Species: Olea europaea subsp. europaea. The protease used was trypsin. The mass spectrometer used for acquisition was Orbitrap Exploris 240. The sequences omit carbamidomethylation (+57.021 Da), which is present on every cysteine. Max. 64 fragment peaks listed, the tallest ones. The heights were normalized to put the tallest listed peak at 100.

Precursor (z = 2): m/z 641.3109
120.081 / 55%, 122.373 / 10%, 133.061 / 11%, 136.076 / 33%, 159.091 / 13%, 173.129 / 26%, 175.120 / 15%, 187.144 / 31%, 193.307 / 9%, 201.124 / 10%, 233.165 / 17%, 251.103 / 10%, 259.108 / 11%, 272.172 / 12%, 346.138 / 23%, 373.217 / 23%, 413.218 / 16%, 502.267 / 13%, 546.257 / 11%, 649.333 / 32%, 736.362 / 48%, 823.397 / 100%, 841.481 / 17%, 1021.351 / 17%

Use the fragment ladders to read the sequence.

Converting the precursor at m/z 641.3109 (2+) to neutral mass gives 1280.607 Da.

y series, read from the C-terminus, starting from water plus a proton (19.018):
y1 175.120: +156.102 = R
y2 272.172: +97.052 = P
y3 373.217: +101.045 = T
y4 502.267: +129.050 = E
y5 649.333: +147.066 = F
y6 736.362: +87.029 = S
y7 823.397: +87.035 = S
MH+ minus the last y ion: 458.22 = a gap, not read here

b series, read from the N-terminus, starting from a proton (1.007):
b2 259.108: +258.101 = maybe E + E
b3 346.138: +87.030 = S
b5 546.257: +200.119 = maybe L/I + S, or T + V; order not shown

Between the cleavages of b 346.138 and y 823.397, by the precursor mass: 113.09 = L/I

These steps get as far as <gap 258.101>SLSSFETPR, leaving the gaps open. L is written for L/I.

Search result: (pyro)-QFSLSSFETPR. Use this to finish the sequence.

Gap 258.101 -> (pyro)-QF (258.100)
Total: 1280.604 Da calculated, 1280.607 Da from the precursor.

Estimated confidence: secure
Fragment assignments:
* 823.40 = y7
* 120.08 = imm(F)
* 736.36 = y6
* 649.33 = y5
* 173.13 = internal SL-CO
* 373.22 = y3
* 346.14 = b3
* 175.12 = y1
* 502.27 = y4
* 272.17 = y2
* 546.26 = b5
* 259.11 = b2
* 201.12 = internal SL